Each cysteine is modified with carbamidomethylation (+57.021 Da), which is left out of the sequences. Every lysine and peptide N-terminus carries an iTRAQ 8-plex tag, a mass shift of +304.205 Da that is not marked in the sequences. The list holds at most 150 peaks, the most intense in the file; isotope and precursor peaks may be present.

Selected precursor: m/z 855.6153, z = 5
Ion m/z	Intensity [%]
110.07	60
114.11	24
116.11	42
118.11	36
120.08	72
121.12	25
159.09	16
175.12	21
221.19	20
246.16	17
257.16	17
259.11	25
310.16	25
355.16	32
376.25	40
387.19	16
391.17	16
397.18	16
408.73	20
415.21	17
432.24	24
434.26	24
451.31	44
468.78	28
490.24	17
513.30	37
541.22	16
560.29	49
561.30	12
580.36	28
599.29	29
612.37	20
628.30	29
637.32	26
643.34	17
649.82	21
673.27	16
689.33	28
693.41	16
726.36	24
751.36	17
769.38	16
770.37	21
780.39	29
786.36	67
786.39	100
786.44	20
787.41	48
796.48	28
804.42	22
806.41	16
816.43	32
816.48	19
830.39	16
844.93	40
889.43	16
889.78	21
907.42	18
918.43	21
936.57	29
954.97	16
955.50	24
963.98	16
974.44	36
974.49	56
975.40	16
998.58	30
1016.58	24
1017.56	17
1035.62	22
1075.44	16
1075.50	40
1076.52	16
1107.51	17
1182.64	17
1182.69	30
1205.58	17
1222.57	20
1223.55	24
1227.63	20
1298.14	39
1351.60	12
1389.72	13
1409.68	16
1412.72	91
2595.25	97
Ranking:
1) ERPEISPPSDFEHTIHVGFDAVTGEFTGMPEQWAR - 0.99
Calculated mass: 4273.0482 Da; Precursor mass error: -1.9 ppm; Share of listed intensity explained: 44%; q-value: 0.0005; Protein match: non-specific serine/threonine protein kinase (PAK2, A0ABI7XA10); Protein positions: 70-104; Species: Felis catus
Fragment ions:
y1+	175.12
y2+	246.16
y3+	432.24
y4+	560.29
y5+	689.33
y6+	786.39
y8+	974.44
y9+	1075.50
y10+	1222.57
y11+	1351.60
b1+	434.26
b4++	408.73
b6+	1016.58
b10+	1412.72
b11++	780.39
b12++	844.93
b14++	963.98
b16+++	726.36
b20+	2595.25
b20++	1298.14
b21+++	889.43
y3-NH3+	415.21
b14-H2O++	954.97
internal-PEQ	355.16
internal-DAVT	387.19
imm(H)	110.07
imm(W)	159.09
reporter	114.11
reporter	116.11
reporter	118.11
reporter	121.12

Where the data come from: Species sampled: Felis catus. Sample details: time: 7 days post-infection. The sample was digested using trypsin. The peptides were measured on TripleTOF 5600.